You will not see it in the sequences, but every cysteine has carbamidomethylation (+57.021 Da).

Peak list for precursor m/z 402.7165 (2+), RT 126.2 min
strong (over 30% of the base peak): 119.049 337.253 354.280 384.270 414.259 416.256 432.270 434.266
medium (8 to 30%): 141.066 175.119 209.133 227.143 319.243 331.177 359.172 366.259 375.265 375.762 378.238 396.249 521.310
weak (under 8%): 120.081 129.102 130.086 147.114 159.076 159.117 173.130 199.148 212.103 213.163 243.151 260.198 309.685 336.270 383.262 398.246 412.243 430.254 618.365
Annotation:
120.081  imm(F)
129.102  y1-18
130.086  y1-17
147.114  y1
159.076  a2
260.198  y2
309.685  y6^2
521.310  y5
618.365  y6
ID: ADPGGFLK
Posterior probability: 90%
Modified residues: none
Elemental formula: C37H57N9O11
Protein: Glutamate synthase [NADPH] small chain (gltD, P9WN19)
Protein positions: 2-9
Species: Mycobacterium tuberculosis
Neutral mass: 803.418 Da

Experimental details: Taxonomy: Mycobacterium tuberculosis H37Rv. The proteins were cleaved with trypsin. Acquisition instrument: Orbitrap Eclipse.